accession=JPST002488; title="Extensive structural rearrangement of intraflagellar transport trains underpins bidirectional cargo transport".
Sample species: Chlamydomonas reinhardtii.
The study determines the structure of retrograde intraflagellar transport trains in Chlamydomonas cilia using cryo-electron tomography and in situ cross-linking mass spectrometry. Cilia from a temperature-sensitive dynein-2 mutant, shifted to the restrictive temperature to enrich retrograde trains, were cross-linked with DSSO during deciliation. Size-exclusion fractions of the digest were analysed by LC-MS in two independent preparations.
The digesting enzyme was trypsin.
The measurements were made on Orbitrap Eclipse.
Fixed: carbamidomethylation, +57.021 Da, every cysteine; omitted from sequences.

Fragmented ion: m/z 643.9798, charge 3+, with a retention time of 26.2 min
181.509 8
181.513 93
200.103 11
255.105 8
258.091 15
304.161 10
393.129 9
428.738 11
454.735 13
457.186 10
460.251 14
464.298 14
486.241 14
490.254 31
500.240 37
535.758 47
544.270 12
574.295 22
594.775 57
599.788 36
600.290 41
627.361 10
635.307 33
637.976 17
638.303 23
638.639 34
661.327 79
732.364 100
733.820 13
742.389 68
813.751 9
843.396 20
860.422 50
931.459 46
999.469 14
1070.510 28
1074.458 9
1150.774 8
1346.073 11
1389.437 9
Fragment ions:
732.364  y(7)
661.327  y(6)
742.389  b(6)
594.775  y(11)++
860.422  y(8)
535.758  b(9)++
931.459  y(9)
600.290  b(10)++ isotope
500.240  b(8)++
599.788  b(10)++
638.639  parent-NH3+++ isotope
635.307  b(11)++
1070.510  b(9)
638.303  parent-NH3+++
574.295  y(5)
843.396  y(8)-NH3
637.976  parent-H2O+++
258.091  int. PC
460.251  y(4)
464.298  b(4)
999.469  b(8)
733.820  y(13)++
200.103  int. AQ
627.361  b(5)
457.186  int. PCAQ
304.161  y(2)
1074.458  y(10)-NH3
Putative IDs:
  KVHVYDPCAQASNGVER (99%)
Mods: only the fixed ones
Formula: C81H128N26O27S
Calculated mass: 1928.9163 Da
Explained intensity: 78%
Bonds covered: 10 of 16
Species: Chlamydomonas reinhardtii
Residues whose order the peaks leave open: K1-V4, P7-C8, G14-V15, E16-R17